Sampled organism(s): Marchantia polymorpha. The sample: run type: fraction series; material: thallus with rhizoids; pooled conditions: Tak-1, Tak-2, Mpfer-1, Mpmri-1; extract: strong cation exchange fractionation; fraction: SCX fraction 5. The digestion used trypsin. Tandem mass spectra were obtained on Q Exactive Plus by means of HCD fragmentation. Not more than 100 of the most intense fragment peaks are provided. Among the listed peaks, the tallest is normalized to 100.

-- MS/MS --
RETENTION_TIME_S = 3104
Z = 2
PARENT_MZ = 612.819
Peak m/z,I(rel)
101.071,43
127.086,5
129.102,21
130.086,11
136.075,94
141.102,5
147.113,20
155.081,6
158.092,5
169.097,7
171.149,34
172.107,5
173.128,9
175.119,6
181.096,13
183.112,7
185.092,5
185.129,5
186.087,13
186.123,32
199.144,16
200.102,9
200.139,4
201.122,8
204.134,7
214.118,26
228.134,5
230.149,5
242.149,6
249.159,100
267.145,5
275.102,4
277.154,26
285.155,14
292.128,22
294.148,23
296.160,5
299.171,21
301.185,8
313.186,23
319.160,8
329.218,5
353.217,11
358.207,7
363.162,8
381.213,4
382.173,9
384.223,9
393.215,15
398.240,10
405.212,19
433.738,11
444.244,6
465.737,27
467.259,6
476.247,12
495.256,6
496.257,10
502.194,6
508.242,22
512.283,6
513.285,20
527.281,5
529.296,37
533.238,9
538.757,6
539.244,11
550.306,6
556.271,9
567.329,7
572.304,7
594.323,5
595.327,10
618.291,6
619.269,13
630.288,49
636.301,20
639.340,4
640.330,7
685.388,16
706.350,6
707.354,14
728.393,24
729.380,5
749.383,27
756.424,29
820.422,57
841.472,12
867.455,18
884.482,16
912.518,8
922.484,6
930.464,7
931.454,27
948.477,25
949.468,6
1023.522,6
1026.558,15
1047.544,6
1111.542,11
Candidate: IYQALQDVM[+15.9949]K, 0.99
Modifications: oxidation on M9
Monoisotopic mass: 1223.6220 Da
Explained intensity: 50%
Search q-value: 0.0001
Protein: Beta-glucuronidase C-terminal domain-containing protein (AXG93_154s2040, A0A176VIG2)
Organism: Marchantia polymorpha
Neutral mass: 1223.623 Da
Order taken from the database: none
Peak assignments: 147.113 (y1); 294.148 (y2); 393.215 (y3); 508.242 (y4); 636.301 (y5); 749.383 (y6); 820.422 (y7); 948.477 (y8); 1111.542 (y9); 556.271 (y9 2+); 277.154 (b2); 405.212 (b3); 476.247 (b4); 129.102 (y1-H2O); 130.086 (y1-NH3); 230.149 (y2-CH4SO); 329.218 (y3-CH4SO); 444.244 (y4-CH4SO); 618.291 (y5-H2O); 619.269 (y5-NH3); 685.388 (y6-CH4SO); 756.424 (y7-CH4SO); 884.482 (y8-CH4SO); 930.464 (y8-H2O); 931.454 (y8-NH3); 465.737 (y8-H2O 2+); 1047.544 (y9-CH4SO); 572.304 (b5-NH3); 249.159 (a2); 363.162 (int(YQA)); 101.071 (imm. Q); 136.075 (imm. Y)
Apparently also in the isolation window: VVNALAQPIDGK/2 at m/z 612.85, with 199.144 (b2); 204.134 (y2); 313.186 (b3); 319.160 (y3); 384.223 (b4); 529.296 (y5); 728.393 (y7); 841.472 (y8); 912.518 (y9); 1026.558 (y10)